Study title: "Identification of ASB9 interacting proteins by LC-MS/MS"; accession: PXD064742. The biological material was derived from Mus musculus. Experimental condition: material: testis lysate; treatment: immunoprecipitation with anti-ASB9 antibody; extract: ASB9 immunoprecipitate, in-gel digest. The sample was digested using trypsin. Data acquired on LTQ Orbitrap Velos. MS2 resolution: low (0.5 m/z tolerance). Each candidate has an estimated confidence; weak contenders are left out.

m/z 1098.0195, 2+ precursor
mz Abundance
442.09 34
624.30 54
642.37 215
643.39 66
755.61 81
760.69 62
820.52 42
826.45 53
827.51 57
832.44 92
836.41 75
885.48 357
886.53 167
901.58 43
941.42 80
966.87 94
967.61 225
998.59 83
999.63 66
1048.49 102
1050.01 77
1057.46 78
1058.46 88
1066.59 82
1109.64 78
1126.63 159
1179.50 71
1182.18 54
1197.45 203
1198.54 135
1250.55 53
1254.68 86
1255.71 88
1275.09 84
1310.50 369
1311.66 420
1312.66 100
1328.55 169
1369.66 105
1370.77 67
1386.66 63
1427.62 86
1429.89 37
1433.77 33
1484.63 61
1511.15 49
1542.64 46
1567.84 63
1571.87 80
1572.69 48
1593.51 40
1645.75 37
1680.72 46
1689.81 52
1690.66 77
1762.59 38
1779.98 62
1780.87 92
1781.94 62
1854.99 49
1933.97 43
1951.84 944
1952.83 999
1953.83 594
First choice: FDFDVSDDKQLPC[Carbamidomethyl]LVGDPK
Match probability: 99%
Mods: carbamidomethylation on C13
Elemental formula: C97H147N23O33S
Precursor error: -0.4 ppm
Explained intensity: 55%
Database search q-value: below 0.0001
Protein's organism: Mus musculus
Residues whose order the peaks leave open: F1-D2, F3-V5, P12-C13, G16-D17, P18-K19
Fragment ions:
m/z 885.48: y8+
m/z 998.59: y9+
m/z 1126.63: y10+
m/z 1254.68: y11+
m/z 1369.66: y12+
m/z 1484.63: y13+
m/z 1571.87: y14+
m/z 966.87: y17++
m/z 624.30: b5+
m/z 826.45: b7+
m/z 941.42: b8+
m/z 1197.45: b10+
m/z 1310.50: b11+
m/z 1567.84: b13+
m/z 1680.72: b14+
m/z 1779.98: b15+
m/z 1951.84: b17+
m/z 1109.64: y10-NH3+
m/z 1179.50: b10-H2O+
m/z 1933.97: b17-H2O+
m/z 886.53: y8+ isotope
m/z 999.63: y9+ isotope
m/z 1198.54: b10+ isotope
m/z 1370.77: y12+ isotope
m/z 1572.69: y14+ isotope
m/z 1952.83: b17+ isotope